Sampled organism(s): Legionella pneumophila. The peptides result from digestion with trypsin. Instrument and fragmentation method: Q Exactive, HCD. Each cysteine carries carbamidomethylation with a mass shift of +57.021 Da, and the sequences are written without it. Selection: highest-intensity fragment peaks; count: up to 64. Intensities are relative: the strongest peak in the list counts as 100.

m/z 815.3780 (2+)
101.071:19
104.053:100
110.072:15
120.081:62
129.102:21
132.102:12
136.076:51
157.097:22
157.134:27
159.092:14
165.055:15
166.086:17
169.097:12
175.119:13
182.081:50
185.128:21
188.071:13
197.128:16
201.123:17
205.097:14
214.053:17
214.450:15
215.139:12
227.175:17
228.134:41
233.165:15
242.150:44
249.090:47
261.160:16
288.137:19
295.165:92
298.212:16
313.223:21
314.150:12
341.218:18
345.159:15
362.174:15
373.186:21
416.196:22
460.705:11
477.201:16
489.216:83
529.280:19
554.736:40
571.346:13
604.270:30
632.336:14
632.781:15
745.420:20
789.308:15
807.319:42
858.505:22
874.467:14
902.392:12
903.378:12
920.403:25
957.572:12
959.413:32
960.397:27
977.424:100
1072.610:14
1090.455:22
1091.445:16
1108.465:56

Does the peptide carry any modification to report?
Yes, the peptide bears oxidation on M2.

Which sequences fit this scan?
TM[Oxidation]IDSNEIGMVGAIY
Confidence: almost certain, 99%

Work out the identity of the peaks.
y1 at 182.081, y2 at 295.165, b2 at 249.090, b3 at 362.174, b4 at 477.201, b7 at 807.319, b8 at 920.403, b9 at 977.424, b10 at 1108.465, b7-H2O at 789.308, b8-H2O at 902.392, b8-NH3 at 903.378, b9-H2O at 959.413, b9-NH3 at 960.397, b10-H2O at 1090.455, b10-NH3 at 1091.445, internal VG-CO at 129.102, internal VG at 157.097, internal AI-CO at 157.134, internal AI at 185.128, internal VGA at 228.134, internal GAI at 242.150, internal GMV at 288.137, internal VGAI at 341.218, internal GMVG at 345.159, immonium M at 104.053, immonium Y at 136.076

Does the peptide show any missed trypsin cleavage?
It has none.

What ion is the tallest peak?
Peak m/z 104.053 -> immonium M: the immonium ion of methionine.